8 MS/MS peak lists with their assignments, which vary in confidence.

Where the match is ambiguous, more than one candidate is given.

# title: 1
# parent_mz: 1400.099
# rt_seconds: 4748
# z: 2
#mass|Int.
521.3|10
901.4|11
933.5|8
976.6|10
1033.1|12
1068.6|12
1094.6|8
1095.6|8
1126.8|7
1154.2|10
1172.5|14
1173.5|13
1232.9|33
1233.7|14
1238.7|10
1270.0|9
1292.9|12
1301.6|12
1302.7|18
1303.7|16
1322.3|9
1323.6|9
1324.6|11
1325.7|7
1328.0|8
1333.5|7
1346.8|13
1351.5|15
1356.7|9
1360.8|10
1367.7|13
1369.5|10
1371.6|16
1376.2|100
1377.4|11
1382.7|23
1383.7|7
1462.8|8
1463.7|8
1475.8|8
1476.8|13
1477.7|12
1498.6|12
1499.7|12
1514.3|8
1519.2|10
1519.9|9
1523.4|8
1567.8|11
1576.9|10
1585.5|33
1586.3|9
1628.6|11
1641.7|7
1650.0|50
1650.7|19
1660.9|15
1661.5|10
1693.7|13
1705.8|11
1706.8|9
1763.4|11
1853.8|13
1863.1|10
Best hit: [TMTpro]-NSFYMGTC[Methylthio]QDEPEQLDDWNR at M+1
How sure: 45%
Other contenders: [TMTpro]-N[Deamidated]SFYMGTC[Methylthio]QDEPEQLDDWNR (confidence 15%); anything else (confidence 40%)
Observed mass: 2798.183 Da (M+1 peak)
Fragment assignments, taking the likeliest candidate:
976.6	a6
1172.5	y9
1173.5	y9 13C
1301.6	y10
1382.7	b9
1383.7	b9 13C
1693.7	y13
1705.8	b12-H2O
1706.8	b12-H2O 13C

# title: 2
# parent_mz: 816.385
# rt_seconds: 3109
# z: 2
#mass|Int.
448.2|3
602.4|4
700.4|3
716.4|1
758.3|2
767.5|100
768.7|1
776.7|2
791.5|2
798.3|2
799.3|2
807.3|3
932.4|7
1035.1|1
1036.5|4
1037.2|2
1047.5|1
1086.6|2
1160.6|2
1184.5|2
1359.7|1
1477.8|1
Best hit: [TMTpro]-S[Phospho]LDGAAAVDSADR
How sure: 90%
Other contenders: none in contention
Mods: a TMTpro tag on the N-terminus and phosphorylation on S1
Calculated mass: 1630.7524 Da
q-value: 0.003
Observed mass: 1630.755 Da
Residues whose order the peaks leave open: G4-D9, S10-R13
Fragment assignments:
448.2	y4
602.4	b3-H3PO4
700.4	b3
767.5	p-H3PO4++
807.3	p-H2O++
932.4	y10
1047.5	y11
1086.6	b9-H3PO4
1160.6	y12
1184.5	b9
1359.7	b12-H3PO4

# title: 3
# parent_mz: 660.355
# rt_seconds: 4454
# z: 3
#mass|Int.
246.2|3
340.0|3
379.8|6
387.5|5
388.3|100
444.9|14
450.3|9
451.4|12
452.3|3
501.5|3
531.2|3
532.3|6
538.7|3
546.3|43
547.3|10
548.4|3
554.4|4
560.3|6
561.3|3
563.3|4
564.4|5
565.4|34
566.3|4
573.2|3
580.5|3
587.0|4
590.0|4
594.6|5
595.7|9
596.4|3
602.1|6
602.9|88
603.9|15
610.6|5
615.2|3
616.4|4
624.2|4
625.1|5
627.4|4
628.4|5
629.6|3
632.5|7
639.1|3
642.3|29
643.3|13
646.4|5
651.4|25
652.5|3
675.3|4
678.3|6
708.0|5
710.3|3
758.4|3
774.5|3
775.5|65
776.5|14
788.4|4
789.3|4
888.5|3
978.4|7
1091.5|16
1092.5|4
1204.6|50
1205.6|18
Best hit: [TMTpro]-GNSDGY[Phospho]IIPINK[TMTpro]
How sure: 90%
Other contenders: [TMTpro]-GNS[Phospho]DGYIIPINK[TMTpro] (confidence 5%)
Mods: a TMTpro tag on the N-terminus, phosphorylation on Y6 and a TMTpro tag on K12
Calculated mass: 1978.0422 Da
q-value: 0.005
Observed mass: 1978.043 Da
Residues whose order the peaks leave open: G1-S3, G5-Y6, P9-I10
Fragment assignments, taking the likeliest candidate:
388.3	y4++
444.9	y5++
451.4	y1
452.3	y1 13C
501.5	y6++
546.3	b7++
563.3	b3
565.4	y2
566.3	y2 13C
602.9	b8++
642.3	b9-H2O++
651.4	b9++ or y8++
678.3	b4
708.0	b10++
775.5	y4
776.5	y4 13C
888.5	y5
978.4	b6
1091.5	b7
1092.5	b7 13C
1204.6	b8
1205.6	b8 13C

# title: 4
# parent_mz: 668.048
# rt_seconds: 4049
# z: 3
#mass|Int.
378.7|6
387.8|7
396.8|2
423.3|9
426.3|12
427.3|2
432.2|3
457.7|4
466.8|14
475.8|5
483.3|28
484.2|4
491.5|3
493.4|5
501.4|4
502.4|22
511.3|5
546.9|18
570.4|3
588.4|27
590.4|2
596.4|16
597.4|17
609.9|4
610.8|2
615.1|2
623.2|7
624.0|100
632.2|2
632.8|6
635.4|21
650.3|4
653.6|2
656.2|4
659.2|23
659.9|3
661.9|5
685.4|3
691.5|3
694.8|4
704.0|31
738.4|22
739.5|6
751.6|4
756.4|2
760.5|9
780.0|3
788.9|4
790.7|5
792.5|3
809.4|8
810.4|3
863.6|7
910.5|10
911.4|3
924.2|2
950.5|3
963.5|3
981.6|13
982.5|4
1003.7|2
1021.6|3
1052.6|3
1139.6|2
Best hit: unassigned
Observed mass: 2001.122 Da

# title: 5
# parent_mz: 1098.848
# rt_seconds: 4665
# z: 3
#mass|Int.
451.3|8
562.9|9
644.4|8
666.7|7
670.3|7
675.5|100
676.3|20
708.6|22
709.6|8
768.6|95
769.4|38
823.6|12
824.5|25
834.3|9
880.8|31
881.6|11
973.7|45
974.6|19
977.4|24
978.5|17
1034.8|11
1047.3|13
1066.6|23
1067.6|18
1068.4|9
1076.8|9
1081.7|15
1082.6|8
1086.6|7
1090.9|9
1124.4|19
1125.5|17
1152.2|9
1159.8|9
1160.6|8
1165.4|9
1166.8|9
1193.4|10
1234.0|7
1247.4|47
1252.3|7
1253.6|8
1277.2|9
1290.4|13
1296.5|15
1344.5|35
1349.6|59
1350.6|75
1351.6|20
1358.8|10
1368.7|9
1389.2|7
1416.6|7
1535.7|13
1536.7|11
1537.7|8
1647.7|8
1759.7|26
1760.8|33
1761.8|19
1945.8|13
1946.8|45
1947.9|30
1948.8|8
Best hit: [TMTpro]-NSQEDVFYEDDIWPGENEN[Deamidated]GAEK[TMTpro]
How sure: 90%
Other contenders: none in contention
Mods: a TMTpro tag on the N-terminus, deamidation on N19 and a TMTpro tag on K23
Calculated mass: 3293.5134 Da
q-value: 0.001
Observed mass: 3293.522 Da
Residues whose order the peaks leave open: N1-V6, D10-I12, G15-E16, N17-E18, G20-E22
Fragment assignments:
451.3	y1
562.9	b7++
644.4	b8++
675.5	y10++
708.6	y4
709.6	y4 13C
768.6	y11++
823.6	y5
880.8	b12++
973.7	b13++
977.4	b6
978.5	b6 13C
1066.6	y7
1067.6	y7 13C
1124.4	b7
1125.5	b7 13C
1159.8	y17++
1252.3	y9
1349.6	y10
1416.6	b9
1535.7	y11
1536.7	y11 13C
1759.7	b12
1760.8	b12 13C
1945.8	b13

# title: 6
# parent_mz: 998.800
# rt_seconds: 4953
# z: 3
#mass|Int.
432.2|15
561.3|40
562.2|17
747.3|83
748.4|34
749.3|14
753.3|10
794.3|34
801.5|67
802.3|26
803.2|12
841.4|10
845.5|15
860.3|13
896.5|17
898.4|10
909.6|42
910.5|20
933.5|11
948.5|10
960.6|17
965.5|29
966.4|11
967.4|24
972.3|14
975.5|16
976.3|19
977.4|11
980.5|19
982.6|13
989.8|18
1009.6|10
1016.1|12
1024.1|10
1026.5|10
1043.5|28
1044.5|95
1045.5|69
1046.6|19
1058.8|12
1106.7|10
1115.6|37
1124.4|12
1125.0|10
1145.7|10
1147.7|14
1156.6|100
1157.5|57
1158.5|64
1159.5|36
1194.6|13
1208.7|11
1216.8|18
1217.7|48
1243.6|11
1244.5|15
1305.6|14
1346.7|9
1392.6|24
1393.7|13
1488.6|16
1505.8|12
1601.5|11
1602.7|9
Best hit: [TMTpro]-TEDVM[Oxidation]FISDNESFNPSLWEEQR at M+1
How sure: 98%
Other contenders: none in contention
Mods: a TMTpro tag on the N-terminus and oxidation on M5
Calculated mass: 2992.3721 Da
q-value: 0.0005
Observed mass: 2993.378 Da (M+1 peak)
Residues whose order the peaks leave open: T1-M5, D9-E11, E20-R22
Fragment assignments:
432.2	y3
561.3	y4
562.2	y4 13C
747.3	y5
748.4	y5 13C
801.5	b11++
860.3	y6
896.5	b5
909.6	b13-H2O++
975.5	b14++
976.3	y16++
1024.1	b15++
1043.5	b6
1044.5	y8
1045.5	y8 13C
1124.4	b17++
1156.6	b7
1157.5	b7 13C
1158.5	y9
1159.5	y9 13C
1243.6	b8
1305.6	y10
1392.6	y11
1393.7	y11 13C

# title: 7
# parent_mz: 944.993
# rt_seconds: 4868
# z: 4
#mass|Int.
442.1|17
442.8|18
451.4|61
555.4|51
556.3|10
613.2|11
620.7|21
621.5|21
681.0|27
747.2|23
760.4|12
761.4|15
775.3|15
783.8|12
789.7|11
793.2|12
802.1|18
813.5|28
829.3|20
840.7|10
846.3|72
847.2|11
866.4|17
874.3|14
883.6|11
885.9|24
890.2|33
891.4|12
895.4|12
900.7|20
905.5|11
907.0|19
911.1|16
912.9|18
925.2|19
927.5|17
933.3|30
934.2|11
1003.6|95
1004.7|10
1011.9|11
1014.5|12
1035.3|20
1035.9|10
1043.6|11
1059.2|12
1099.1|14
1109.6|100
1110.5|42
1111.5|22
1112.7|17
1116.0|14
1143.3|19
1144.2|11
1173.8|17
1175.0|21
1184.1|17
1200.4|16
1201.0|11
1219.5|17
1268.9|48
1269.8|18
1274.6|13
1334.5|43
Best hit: [TMTpro]-TAELSVVSTSVISEQSEQSVAVMPEPSM[Oxidation]TK[TMTpro] at M+1
How sure: 80%
Other contenders: anything else (confidence 20%)
Observed mass: 3775.943 Da (M+1 peak)
Fragment assignments:
451.4	y1
555.4	y7++
883.6	y5
905.5	b6
1035.3	y16++
1109.6	y7
1110.5	y7 13C
1143.3	y18++
1219.5	b21++
1268.9	b22++
1334.5	b23++

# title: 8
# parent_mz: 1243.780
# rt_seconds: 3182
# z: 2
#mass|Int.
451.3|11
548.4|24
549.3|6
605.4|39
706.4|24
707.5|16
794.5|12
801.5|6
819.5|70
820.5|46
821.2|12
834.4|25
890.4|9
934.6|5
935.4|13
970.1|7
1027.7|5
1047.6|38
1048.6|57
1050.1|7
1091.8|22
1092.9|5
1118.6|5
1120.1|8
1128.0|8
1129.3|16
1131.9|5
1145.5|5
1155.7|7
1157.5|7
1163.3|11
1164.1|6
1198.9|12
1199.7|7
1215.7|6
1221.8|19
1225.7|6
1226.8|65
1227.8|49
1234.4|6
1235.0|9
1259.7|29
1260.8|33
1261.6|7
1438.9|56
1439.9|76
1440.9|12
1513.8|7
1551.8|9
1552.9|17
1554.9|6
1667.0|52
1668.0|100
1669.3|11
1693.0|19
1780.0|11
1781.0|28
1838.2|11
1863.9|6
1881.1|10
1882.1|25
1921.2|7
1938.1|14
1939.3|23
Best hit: [TMTpro]-GK[TMTpro]K[TMTpro]PDIDITGPK[TMTpro] at M+1
How sure: 99%
Other contenders: none in contention
Mods: a TMTpro tag on the N-terminus, a TMTpro tag on K2, a TMTpro tag on K3 and a TMTpro tag on K12
Calculated mass: 2484.5422 Da
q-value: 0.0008
Observed mass: 2485.545 Da (M+1 peak)
Residues whose order the peaks leave open: G1-K2, P4-D5
Fragment assignments:
451.3	y1
548.4	y2
549.3	y2 13C
605.4	y3
706.4	y4
794.5	b2
801.5	y5-H2O
819.5	y5
820.5	y5 13C
890.4	b8++
934.6	y6
1047.6	y7
1145.5	y8-NH3
1198.9	a3
1226.8	b3
1227.8	b3 13C
1234.4	p-H2O++
1235.0	p-NH3++
1259.7	y9
1438.9	b5
1667.0	b7
1780.0	b8
1881.1	b9
1921.2	b10-NH3
1938.1	b10

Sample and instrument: The sample material stems from Homo sapiens. Recorded for this sample: strain: neuroblastoma cell line expressing inducible ALK-BirA*; material: cells; extract: streptavidin pull-down of biotinylated proteins. Cleaved with trypsin. Data were collected with CID fragmentation on Orbitrap Fusion Lumos. Fragment tolerance: 0.5 m/z.